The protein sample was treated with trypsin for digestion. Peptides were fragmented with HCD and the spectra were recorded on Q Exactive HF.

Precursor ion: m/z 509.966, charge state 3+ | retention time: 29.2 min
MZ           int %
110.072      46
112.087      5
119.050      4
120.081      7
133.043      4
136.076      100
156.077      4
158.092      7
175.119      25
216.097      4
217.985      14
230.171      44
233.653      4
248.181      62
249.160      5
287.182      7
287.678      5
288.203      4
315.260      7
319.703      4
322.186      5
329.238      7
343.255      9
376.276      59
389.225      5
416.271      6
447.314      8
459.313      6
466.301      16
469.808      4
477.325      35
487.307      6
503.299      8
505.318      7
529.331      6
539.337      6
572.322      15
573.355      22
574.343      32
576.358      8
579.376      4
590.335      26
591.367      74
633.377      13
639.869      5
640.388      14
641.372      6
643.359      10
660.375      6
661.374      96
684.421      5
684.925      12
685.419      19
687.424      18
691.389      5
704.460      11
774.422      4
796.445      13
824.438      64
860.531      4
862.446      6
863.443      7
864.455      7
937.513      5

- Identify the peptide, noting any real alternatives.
  (tmt)-SVSSAYINTK(tmt)
Chance of being right: 99%

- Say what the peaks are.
  immonium Y (136.076) | internal NT (216.097) | tag ion (230.171) | y3-18^2 (287.182) | y3-17^2 (287.678) | y1 (376.276) | b2 (416.271) | y2-18 (459.313) | y2 (477.325) | b3 (503.299) | b4-18 (572.322) | y3-18 (573.355) | y3-17 (574.343) | b4 (590.335) | y3 (591.367) | a5 (633.377) | b5-18 (643.359) | b5 (661.374) | y4-17 (687.424) | a6 (796.445) | b6 (824.438) | b7 (937.513)

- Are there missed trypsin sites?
  None present.

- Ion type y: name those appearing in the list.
  y1, y2 and y3.

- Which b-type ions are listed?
  b2, b3, b4, b5, b6 and b7.